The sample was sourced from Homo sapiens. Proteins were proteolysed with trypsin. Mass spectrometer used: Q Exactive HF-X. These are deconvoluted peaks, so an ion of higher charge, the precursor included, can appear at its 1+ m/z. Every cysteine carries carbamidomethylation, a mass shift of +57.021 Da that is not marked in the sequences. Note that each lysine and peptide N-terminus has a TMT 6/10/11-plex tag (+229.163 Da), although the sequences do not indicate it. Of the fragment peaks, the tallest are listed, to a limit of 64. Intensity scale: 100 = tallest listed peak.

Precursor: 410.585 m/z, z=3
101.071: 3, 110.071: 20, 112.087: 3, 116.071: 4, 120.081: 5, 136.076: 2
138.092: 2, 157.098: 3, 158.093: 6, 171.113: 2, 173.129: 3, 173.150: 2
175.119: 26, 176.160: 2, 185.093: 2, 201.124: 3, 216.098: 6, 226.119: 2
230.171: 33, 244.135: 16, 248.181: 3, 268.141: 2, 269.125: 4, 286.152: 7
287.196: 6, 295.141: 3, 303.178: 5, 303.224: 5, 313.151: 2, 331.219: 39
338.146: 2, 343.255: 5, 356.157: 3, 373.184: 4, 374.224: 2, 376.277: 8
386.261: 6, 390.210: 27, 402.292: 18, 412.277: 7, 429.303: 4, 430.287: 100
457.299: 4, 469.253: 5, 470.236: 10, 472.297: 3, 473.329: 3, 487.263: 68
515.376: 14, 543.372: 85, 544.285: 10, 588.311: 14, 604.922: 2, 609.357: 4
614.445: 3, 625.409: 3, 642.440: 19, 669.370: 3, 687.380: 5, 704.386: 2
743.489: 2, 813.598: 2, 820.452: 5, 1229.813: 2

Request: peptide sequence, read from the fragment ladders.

The precursor has m/z 410.585 and charge 3+, which gives a neutral mass of 1228.733 Da.

y series, read from the C-terminus, starting from water plus a proton (19.018):
y1 175.119: +156.101 = R
y2 303.178: +128.059 = Q
y3 390.210: +87.032 = S
y4 487.263: +97.053 = P
y5 588.311: +101.048 = T
y6 687.380: +99.069 = V
The gap from the last y ion to the whole peptide (MH+) is 542.36, which corresponds to a gap of unknown composition

b ladder, starting at 1.007 for a proton, read from the N-terminus:
b1 331.219: +330.212 = T with the terminal +229.16
b2 430.287: +99.068 = V
b3 543.372: +113.085 = L/I
b4 642.440: +99.068 = V
b5 743.489: +101.049 = T

The peptide comes out as TVIVTPSQR, calculated mass 1228.734 Da. Note that the steps do not separate L from I.

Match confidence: 99%
Fragment ions: 101.07 [imm Q] | 112.09 [imm R-NH3] | 157.10 [internal-PS-CO] | 158.09 [y1-NH3] | 173.13 [internal-VT-CO] | 175.12 [y1] | 185.09 [internal-PS] | 201.12 [internal-VT] | 216.10 [internal-SQ] | 230.17 [tag ion] | 244.14 [y4++] | 286.15 [y2-NH3] | 295.14 [internal-PSQ-H2O] | 303.18 [y2] | 303.22 [a1] | 313.15 [internal-PSQ] | 331.22 [b1] | 373.18 [y3-NH3] | 390.21 [y3] | 402.29 [a2] | 412.28 [b2-H2O] | 430.29 [b2] | 469.25 [y4-H2O] | 470.24 [y4-NH3] | 487.26 [y4] | 515.38 [a3] | 543.37 [b3] | 588.31 [y5] | 614.45 [a4] | 642.44 [b4] | 669.37 [y6-H2O] | 687.38 [y6] | 743.49 [b5]